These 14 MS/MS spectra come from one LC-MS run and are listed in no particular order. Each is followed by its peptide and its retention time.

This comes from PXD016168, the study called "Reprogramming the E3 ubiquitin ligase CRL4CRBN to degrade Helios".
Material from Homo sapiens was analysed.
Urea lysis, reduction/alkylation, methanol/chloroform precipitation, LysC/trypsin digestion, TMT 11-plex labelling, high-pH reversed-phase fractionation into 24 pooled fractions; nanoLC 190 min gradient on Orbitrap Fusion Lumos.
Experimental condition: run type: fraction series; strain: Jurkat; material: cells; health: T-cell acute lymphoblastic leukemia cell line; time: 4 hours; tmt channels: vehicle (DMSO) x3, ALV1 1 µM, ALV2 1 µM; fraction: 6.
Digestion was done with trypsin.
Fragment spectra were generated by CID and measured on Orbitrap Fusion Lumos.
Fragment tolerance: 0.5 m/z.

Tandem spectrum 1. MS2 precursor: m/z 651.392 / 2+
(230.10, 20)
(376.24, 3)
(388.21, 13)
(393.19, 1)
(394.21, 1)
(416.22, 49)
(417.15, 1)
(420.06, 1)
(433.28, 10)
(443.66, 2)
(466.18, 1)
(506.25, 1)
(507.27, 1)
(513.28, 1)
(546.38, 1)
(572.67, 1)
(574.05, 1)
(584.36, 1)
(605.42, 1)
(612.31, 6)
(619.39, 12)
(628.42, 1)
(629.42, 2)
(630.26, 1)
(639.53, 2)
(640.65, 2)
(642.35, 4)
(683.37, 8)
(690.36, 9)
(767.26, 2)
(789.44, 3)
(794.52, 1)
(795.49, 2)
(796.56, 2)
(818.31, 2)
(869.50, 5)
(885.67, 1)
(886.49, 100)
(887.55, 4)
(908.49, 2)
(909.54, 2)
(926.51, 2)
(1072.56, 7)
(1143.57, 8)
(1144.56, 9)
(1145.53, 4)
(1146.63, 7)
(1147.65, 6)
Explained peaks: y1 +K(tmt) 376.24; y2 +G 433.28; y3 +W 619.39; y4 +A 690.36; y5 +V 789.44; y6 +P 886.49; y6^2+ 443.66; b1 +(tmt)-W 416.22; b3 +PV 612.31; b4 +A 683.37; b6 +WG 926.51; b6-H2O 908.49; a1 388.21; p-H2O^2+ 642.35; b1 iso1 417.15; y6 iso1 887.55; b6-H2O iso1 909.54
Assignment: (tmt)-WPVAWGK(tmt), 99%
Retention time: 137.7 min

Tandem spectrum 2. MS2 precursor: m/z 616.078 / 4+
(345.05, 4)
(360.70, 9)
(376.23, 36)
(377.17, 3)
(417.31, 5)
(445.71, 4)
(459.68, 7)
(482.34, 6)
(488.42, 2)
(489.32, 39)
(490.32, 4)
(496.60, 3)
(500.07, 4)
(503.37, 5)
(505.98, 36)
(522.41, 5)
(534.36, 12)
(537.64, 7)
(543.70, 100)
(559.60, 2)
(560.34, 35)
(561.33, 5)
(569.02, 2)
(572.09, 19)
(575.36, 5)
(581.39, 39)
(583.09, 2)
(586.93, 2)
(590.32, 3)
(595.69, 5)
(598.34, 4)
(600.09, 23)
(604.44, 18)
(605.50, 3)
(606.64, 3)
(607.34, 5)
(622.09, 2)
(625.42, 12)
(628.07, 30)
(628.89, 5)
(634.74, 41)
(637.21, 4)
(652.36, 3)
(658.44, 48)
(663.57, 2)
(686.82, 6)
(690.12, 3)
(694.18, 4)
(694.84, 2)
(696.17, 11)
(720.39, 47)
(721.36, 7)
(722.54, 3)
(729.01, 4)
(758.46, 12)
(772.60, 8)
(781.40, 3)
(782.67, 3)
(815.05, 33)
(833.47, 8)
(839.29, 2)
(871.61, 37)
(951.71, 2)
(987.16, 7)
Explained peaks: y1 +K(tmt) 376.23; y2 +L 489.32; y3 +A 560.34; y4 +C(cam) 720.39; y4^2+ 360.70; y5 +I 833.47; y12^2+ 729.01; y13^2+ +S 772.60; b5 781.40; b13^2+ 758.46; b13^3+ 505.98; b14^2+ +L 815.05; b14^3+ 543.70; b15^2+ +I 871.61; b15^3+ 581.39; b17^3+ +C(cam)A 658.44; y10^2+ or b16^3+ 634.74; y2 iso1 490.32; y3 iso1 561.33; y4 iso1 721.36
Assignment: (tmt)-M(ox)SIFGHSMGGHGALIC(cam)ALK(tmt), 98%
Retention time: 113.6 min

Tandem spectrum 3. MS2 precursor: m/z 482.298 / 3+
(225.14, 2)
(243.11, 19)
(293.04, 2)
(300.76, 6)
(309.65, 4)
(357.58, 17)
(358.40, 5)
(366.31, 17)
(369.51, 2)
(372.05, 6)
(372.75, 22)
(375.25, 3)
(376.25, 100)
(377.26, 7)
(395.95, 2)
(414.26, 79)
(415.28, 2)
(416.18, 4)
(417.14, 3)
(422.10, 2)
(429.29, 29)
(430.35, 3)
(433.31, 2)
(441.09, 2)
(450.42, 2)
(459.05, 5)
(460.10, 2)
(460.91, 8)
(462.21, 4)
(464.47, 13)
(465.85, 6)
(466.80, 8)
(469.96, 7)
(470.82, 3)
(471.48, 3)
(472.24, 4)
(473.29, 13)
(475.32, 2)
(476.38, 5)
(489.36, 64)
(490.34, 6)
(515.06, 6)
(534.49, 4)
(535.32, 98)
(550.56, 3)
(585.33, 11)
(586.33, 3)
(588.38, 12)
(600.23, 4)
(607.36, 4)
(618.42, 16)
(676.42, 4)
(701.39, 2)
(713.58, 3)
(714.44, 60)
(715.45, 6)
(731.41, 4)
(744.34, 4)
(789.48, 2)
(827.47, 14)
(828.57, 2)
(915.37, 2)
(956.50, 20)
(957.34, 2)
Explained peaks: y1 +K(tmt) 376.25; y2 +L 489.36; y3 +E 618.42; y3^2+ 309.65; y4 +L 731.41; y4^2+ 366.31; b2 +(tmt)-NQ 472.24; b3 +L 585.33; b4 +E 714.44; b5 +L 827.47; b5^2+ 414.26; b6 +E 956.50; b7^2+ +L 535.32; y1 iso1 377.26; y2 iso1 490.34; b3 iso1 586.33; b4 iso1 715.45; b5 iso1 828.57; b6 iso1 957.34
Assignment: (tmt)-NQLELELK(tmt), 90%
Retention time: 92.8 min

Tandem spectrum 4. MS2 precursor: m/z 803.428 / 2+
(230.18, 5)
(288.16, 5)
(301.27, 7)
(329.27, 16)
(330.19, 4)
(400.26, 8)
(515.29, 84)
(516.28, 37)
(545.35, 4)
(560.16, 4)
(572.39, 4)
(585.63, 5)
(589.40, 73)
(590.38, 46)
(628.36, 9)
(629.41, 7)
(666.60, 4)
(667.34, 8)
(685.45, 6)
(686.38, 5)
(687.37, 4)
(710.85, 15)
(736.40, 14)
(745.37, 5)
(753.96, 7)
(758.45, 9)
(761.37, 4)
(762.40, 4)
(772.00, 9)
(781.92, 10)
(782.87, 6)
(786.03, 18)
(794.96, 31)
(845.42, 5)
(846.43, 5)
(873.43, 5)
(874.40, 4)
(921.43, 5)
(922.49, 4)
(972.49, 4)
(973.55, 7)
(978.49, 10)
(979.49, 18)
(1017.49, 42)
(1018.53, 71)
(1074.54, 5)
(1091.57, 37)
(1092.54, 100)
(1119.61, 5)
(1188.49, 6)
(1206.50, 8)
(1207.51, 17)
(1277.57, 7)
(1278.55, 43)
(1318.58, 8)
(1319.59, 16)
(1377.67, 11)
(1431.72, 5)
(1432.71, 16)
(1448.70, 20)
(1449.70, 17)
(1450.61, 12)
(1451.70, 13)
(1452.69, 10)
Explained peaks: y2 +LR 288.16; y5 +TSL 589.40; y7 +GD 761.37; y8 +C(cam) 921.43; y9 +G 978.49; y10 +L 1091.57; y11 +D 1206.50; y12 +A 1277.57; b1 +(tmt)-V 329.27; b2 +A 400.26; b3 +D 515.29; b4 +L 628.36; b5 +G 685.45; b6 +C(cam) 845.42; b8 +GD 1017.49; b11 +TSL 1318.58; b12 +L 1431.72; y5-NH3 572.39; y10-NH3 1074.54; b5-H2O 667.34; a1 301.27; b3 iso1 516.28
Assignment: (tmt)-VADLGC(cam)GDTSLLR, 99%
Retention time: 92.6 min

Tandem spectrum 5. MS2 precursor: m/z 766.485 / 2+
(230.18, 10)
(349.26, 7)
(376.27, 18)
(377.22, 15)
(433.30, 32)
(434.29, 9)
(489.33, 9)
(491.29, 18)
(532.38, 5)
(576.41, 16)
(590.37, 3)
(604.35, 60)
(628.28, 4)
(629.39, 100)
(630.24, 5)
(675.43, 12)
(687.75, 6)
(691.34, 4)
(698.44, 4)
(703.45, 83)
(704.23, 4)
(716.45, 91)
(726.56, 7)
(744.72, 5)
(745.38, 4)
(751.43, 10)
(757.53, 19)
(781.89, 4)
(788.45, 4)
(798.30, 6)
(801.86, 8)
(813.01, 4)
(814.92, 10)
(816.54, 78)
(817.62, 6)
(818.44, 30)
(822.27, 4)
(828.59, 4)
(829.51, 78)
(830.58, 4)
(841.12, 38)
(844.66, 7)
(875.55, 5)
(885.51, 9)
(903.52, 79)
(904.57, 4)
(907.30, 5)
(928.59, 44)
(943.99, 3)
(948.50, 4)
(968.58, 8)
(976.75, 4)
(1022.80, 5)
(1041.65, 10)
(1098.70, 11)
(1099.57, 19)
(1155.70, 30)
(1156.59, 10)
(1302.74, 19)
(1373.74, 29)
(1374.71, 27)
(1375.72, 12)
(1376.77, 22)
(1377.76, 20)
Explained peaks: y1 +K(tmt) 376.27; y2 +G 433.30; y3 +V 532.38; y4 +P 629.39; y5 +S 716.45; y6 +L 829.51; y7 +V 928.59; y8 +L 1041.65; y9 +G 1098.70; y10 +G 1155.70; b1 +(tmt)-F 377.22; b2 +G 434.29; b3 +G 491.29; b4 +L 604.35; b5 +V 703.45; b6 +L 816.54; b7 +S 903.52; b9 +PV 1099.57; y5-H2O 698.44; b7-H2O 885.51; a1 349.26; a4 576.41; a5 675.43; a6 788.45; a7 875.55; p-H2O^2+ 757.53; y4 iso1 630.24; b6 iso1 817.62; y6 iso1 830.58; b7 iso1 904.57
Assignment: (tmt)-FGGLVLSPVGK(tmt), 99%
Retention time: 160.7 min

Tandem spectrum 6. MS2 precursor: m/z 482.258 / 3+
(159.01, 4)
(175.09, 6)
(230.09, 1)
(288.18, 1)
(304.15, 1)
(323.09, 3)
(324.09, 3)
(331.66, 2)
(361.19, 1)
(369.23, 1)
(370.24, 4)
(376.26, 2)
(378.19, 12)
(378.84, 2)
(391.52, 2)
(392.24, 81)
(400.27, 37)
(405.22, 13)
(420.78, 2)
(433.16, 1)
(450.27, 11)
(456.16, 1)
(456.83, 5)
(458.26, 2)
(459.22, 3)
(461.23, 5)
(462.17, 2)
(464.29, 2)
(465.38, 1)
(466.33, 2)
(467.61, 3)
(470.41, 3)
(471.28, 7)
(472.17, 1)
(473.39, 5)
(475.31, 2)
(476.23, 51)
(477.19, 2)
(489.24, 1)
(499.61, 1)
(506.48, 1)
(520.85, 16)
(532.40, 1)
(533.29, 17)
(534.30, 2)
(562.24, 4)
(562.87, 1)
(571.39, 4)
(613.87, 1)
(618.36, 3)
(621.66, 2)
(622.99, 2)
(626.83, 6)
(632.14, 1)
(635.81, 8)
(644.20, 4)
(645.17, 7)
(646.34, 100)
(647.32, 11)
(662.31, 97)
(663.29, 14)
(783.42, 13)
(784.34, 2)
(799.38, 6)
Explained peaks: y1 +R 175.09; y3 +TE 405.22; y4 +A 476.23; y5 +W 662.31; y6 +H 799.38; y6^2+ 400.27; y7^2+ +L 456.83; b3 +(tmt)-MTA 533.29; b4 +L 646.34; b5 +H 783.42; b5^2+ 392.24; b7^2+ +WA 520.85; b8^2+ +T 571.39; b9^2+ +E 635.81; y4-H2O 458.26; y4-NH3 459.22; b9-H2O^2+ 626.83; a4 618.36; W immonium 159.01; y4 iso1 477.19; b3 iso1 534.30; b4 iso1 647.32; y5 iso1 663.29; b5 iso1 784.34
Assignment: (tmt)-MTALHWATER, 99%
Retention time: 60.8 min

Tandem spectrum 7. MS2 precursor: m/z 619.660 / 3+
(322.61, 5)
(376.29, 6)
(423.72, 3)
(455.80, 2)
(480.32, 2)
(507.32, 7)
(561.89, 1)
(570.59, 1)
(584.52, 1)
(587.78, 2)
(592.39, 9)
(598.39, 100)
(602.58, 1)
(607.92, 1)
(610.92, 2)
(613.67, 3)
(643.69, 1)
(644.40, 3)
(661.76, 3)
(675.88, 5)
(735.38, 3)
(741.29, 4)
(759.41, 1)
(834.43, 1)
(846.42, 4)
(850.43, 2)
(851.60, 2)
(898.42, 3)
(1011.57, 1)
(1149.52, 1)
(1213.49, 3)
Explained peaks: y1 +K(tmt) 376.29; y2 +M 507.32; y3 +H 644.40; y3^2+ 322.61; y4 +D 759.41; y5 +S 846.42; y5^2+ 423.72; b5 735.38; b6 +Y 898.42; b7 +I 1011.57; b9 +SD 1213.49; b9-H2O^2+ 598.39; p-H2O^3+ 613.67
Assignment: (tmt)-M(ox)LSSAYISDHMK(tmt), 99%
Retention time: 63.1 min

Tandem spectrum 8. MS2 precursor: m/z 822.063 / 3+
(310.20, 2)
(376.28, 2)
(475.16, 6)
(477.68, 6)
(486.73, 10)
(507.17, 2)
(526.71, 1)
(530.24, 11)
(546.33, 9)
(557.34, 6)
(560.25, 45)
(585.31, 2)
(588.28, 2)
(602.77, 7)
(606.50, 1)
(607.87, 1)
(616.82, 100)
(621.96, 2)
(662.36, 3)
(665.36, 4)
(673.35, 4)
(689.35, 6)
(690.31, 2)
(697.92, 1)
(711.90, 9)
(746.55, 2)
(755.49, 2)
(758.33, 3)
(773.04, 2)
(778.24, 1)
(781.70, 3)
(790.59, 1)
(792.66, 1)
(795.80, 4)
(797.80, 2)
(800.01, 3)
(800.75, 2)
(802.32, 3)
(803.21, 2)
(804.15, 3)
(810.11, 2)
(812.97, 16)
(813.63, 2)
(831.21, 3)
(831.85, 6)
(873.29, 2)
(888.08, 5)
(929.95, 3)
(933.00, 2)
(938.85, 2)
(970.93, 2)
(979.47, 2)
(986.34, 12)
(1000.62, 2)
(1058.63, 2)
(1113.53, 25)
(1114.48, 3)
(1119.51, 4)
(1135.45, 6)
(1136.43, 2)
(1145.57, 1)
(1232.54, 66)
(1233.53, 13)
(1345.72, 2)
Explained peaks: y10 1135.45; y12 +LP 1345.72; y12^2+ 673.35; b6^2+ 486.73; b7 +F 1119.51; b7^2+ 560.25; b9^2+ +LP 665.36; b12^2+ +PGD 800.01; b14^2+ +FL 929.95; y11^2+ or b8^2+ 616.82; y11 or b8 1232.54; y10 iso1 1136.43
Assignment: (tmt)-WHTC(cam)SAFLPPGDFLVC(cam)GDR, 99%
Retention time: 167.5 min

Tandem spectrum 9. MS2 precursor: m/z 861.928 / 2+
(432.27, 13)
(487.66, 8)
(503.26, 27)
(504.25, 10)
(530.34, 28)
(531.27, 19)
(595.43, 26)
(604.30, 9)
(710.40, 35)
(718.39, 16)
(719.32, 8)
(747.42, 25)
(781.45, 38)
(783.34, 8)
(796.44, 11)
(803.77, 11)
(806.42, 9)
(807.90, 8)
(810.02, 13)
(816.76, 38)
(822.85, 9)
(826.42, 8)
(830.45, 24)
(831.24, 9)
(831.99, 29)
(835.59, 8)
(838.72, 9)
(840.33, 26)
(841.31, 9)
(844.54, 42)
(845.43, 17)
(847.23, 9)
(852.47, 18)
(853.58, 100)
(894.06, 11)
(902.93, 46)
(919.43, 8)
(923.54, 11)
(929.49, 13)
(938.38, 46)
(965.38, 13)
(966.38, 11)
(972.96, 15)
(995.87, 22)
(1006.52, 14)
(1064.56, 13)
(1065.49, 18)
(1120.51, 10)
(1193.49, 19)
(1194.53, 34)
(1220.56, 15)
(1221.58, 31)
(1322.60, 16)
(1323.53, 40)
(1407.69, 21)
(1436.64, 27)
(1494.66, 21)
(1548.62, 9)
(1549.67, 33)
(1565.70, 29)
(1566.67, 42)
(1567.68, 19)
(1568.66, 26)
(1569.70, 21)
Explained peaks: y4 530.34; y10 1220.56; b3 +(tmt)-SGE 503.26; b4 +T 604.30; b5 +N 718.39; b7 +SC(cam) 965.38; b8 +V 1064.56; b9 +E 1193.49; b10 +E 1322.60; b12 +II 1548.62; b3 iso1 504.25; b5 iso1 719.32
Assignment: (tmt)-SGETNSC(cam)VEEIIR, 99%
Retention time: 54.8 min

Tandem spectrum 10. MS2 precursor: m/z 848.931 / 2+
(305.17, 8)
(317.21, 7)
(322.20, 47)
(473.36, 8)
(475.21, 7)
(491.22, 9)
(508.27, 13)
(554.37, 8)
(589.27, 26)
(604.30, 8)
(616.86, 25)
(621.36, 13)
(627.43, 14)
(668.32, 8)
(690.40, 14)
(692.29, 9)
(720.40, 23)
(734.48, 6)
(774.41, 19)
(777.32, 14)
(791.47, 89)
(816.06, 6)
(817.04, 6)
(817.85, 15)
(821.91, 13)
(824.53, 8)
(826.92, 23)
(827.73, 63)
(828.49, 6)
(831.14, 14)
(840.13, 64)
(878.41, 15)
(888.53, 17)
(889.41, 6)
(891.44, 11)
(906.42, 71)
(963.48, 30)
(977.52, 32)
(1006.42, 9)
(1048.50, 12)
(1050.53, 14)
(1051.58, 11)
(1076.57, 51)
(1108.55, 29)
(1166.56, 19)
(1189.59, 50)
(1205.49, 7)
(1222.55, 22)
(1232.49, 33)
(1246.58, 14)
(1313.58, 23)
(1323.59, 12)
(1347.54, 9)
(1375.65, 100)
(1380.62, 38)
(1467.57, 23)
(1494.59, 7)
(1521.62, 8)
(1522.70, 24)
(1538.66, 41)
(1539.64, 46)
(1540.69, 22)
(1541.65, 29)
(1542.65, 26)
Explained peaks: y2 +FR 322.20; y4 +GE 508.27; y5 +L 621.36; y6 +L 734.48; y7 +G 791.47; y9 +GE 977.52; y10 +M 1108.55; y11 +N 1222.55; y12 +T 1323.59; y13 +G 1380.62; b1 +(tmt)-S 317.21; b3 +GT 475.21; b4 +N 589.27; b5 +M 720.40; b6 +G 777.32; b7 +E 906.42; b8 +G 963.48; b9 +L 1076.57; b10 +L 1189.59; b11 +G 1246.58; b12 +E 1375.65; b13 +F 1522.70; y2-NH3 305.17; y4-NH3 491.22; y5-NH3 604.30; y7-NH3 774.41; y11-NH3 1205.49; a5 692.29; a7 878.41; a9 1048.50; p-H2O^2+ 840.13
Assignment: (tmt)-SGTNMGEGLLGEFR, 99%
Retention time: 120.1 min

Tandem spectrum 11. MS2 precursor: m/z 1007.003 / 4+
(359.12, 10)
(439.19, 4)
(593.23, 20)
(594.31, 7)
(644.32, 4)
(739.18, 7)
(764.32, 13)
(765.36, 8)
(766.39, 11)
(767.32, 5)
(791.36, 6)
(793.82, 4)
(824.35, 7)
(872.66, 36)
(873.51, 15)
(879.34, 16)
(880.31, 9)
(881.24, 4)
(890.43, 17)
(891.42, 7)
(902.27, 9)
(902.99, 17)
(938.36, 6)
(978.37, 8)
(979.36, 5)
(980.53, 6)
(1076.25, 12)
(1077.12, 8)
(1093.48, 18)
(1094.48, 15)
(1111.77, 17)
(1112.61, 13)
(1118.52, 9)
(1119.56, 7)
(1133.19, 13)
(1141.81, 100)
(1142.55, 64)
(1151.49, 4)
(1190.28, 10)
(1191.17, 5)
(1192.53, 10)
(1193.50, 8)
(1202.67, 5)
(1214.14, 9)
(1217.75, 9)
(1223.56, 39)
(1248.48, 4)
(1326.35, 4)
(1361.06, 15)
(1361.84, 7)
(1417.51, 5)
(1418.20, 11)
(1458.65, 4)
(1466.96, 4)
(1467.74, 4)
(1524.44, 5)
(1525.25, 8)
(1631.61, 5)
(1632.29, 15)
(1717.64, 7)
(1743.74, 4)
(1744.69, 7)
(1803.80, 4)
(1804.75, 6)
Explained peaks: y3 +PSR 359.12; y5 +PH 593.23; y7 +GN 764.32; y8 +D 879.34; y9 +V 978.37; y10 +D 1093.48; y11 +V 1192.53; y16 1743.74; y16^2+ 872.66; y20^2+ 1111.77; b4 644.32; b5 +F 791.36; b6 +V 890.43; b8 +LD 1118.52; b14 1803.80; b17^2+ +PHL 1076.25; b18^2+ +M 1141.81; b19^2+ +P 1190.28; b22^2+ +PPF 1361.06; b24^2+ +LV 1466.96; b25^2+ +D 1524.44; b11-H2O 1458.65; y5 iso1 594.31; y7 iso1 765.36; y8 iso1 880.31; b6 iso1 891.42; y9 iso1 979.36; y10 iso1 1094.48; b8 iso1 1119.56; y11 iso1 1193.50
Assignment: (tmt)-DANNFVLDEQTQQAPHLMPPPFLVDVDGNPHPSR, 99%
Retention time: 181.6 min

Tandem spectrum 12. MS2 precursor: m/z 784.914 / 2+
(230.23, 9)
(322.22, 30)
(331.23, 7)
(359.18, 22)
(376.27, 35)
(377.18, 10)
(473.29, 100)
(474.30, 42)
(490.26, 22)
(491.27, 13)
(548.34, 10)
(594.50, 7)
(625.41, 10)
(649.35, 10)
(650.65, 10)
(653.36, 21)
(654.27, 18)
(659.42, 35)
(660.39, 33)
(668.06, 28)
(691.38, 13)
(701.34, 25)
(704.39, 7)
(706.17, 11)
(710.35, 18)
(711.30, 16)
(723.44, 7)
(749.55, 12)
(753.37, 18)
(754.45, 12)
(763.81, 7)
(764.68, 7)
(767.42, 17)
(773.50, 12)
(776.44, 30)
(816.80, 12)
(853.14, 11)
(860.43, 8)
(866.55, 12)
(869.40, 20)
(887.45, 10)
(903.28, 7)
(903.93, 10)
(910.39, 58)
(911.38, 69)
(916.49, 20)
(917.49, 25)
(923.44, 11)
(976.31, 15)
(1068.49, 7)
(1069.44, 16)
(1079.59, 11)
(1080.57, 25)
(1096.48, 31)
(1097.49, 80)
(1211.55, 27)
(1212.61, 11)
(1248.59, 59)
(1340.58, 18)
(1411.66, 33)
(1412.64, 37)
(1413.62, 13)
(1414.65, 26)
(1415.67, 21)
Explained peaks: y1 +K(tmt) 376.27; y2 +P 473.29; y3 +W 659.42; y6 +GAE 916.49; y7 +Y 1079.59; b1 +(tmt)-E 359.18; b2 +M 490.26; b3 +Y 653.36; b4 +G 710.35; b6 +AE 910.39; b7 +W 1096.48; a1 331.23; a3 625.41; a5 753.37; a7 1068.49; y1 iso1 377.18; y2 iso1 474.30
Assignment: (tmt)-EMYGAEWPK(tmt), 99%
Retention time: 88.7 min

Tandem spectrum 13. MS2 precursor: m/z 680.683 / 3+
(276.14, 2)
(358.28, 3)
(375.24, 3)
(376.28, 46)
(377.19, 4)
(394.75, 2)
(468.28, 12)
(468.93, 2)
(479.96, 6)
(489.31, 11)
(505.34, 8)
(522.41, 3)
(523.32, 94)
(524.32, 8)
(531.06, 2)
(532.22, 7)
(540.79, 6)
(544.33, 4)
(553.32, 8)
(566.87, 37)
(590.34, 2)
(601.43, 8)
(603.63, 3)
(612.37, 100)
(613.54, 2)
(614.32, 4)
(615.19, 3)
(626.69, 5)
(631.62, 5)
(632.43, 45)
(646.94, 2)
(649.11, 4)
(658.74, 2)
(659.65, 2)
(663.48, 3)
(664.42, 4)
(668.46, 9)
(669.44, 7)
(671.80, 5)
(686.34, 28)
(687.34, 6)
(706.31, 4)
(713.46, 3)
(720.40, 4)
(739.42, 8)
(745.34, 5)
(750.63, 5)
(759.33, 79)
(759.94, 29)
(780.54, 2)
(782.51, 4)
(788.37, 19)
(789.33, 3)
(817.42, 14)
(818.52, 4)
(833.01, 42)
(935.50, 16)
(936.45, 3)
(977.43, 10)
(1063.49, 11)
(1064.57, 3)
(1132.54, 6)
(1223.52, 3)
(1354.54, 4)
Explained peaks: y1 +K(tmt) 376.28; y2 +F 523.32; y3 +Y 686.34; y4 +M 817.42; y5 +C(cam) 977.43; y5^2+ 489.31; y6^2+ +Q 553.32; y7^2+ +F 626.69; b5 788.37; b6 +F 935.50; b6^2+ 468.28; b7 +Q 1063.49; b7^2+ 532.22; b8 +C(cam) 1223.52; b8^2+ 612.37; b9 +M 1354.54; b10^2+ +Y 759.33; b11^2+ +F 833.01; y2-H2O 505.34; y3-H2O or b9-H2O^2+ 668.46; y1 iso1 377.19; y2 iso1 524.32; y3 iso1 687.34; y4 iso1 818.52; b6 iso1 936.45; b7 iso1 1064.57
Assignment: (tmt)-QSTELFQC(cam)MYFK(tmt), 99%
Retention time: 160.7 min

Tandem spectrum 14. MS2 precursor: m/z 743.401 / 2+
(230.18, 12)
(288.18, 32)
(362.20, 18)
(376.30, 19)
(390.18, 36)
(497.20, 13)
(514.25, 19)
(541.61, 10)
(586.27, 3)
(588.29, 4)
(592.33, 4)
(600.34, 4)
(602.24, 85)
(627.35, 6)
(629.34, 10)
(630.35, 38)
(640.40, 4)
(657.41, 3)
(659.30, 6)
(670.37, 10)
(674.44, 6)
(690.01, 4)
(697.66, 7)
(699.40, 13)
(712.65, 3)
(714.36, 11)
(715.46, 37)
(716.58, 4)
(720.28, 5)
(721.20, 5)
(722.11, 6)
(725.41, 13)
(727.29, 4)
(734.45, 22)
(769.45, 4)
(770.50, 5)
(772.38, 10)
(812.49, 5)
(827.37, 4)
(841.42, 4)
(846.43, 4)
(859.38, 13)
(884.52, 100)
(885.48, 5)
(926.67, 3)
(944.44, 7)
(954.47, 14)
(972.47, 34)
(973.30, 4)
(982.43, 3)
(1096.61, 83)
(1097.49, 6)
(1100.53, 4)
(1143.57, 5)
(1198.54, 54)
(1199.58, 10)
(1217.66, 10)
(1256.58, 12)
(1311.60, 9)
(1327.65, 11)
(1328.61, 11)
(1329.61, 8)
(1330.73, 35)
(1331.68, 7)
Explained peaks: y2 +LR 288.18; y4 +PE 514.25; y5 +I 627.35; y6 +S 714.36; y7 +I 827.37; y8 +G 884.52; y10 +PD 1096.61; b1 +(tmt)-C(cam) 390.18; b3 +PD 602.24; b4 +G 659.30; b5 +I 772.38; b6 +S 859.38; b7 +I 972.47; b9 +PE 1198.54; b10 +L 1311.60; y4-NH3 497.20; y9-NH3 982.43; b6-H2O 841.42; b7-H2O 954.47; a1 362.20; a7 944.44; p-H2O^2+ 734.45; y8 iso1 885.48; b7 iso1 973.30; y10 iso1 1097.49; b9 iso1 1199.58
Assignment: (tmt)-C(cam)PDGISIPELR, 99%
Retention time: 100.6 min